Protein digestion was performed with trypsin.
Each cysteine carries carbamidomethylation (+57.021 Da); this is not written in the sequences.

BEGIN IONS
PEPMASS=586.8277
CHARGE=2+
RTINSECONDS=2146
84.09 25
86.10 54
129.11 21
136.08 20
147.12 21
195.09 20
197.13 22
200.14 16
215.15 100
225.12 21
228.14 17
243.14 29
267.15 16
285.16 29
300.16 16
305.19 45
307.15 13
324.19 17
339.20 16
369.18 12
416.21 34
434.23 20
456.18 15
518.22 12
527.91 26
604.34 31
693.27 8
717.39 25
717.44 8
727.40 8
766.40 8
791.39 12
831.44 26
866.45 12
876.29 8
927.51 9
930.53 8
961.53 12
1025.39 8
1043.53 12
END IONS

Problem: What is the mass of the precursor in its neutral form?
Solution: Result 1171.641 Da; calc: (m/z − 1.00728) × 2.

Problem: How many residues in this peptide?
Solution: The peptide is 11 residues long.

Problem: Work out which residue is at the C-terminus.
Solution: Lysine, i.e. K.

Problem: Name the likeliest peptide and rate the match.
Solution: ELVNLGIESAK 99%

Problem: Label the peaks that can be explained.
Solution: 147.12 -> y1, 200.14 -> y2-H2O, 215.15 -> a2, 225.12 -> b2-H2O, 243.14 -> b2, 285.16 -> int. NLG, 300.16 -> int. GIE, 305.19 -> y3, 324.19 -> b3-H2O, 416.21 -> y4-H2O, 434.23 -> y4, 604.34 -> y6, 717.39 -> y7, 831.44 -> y8, 930.53 -> y9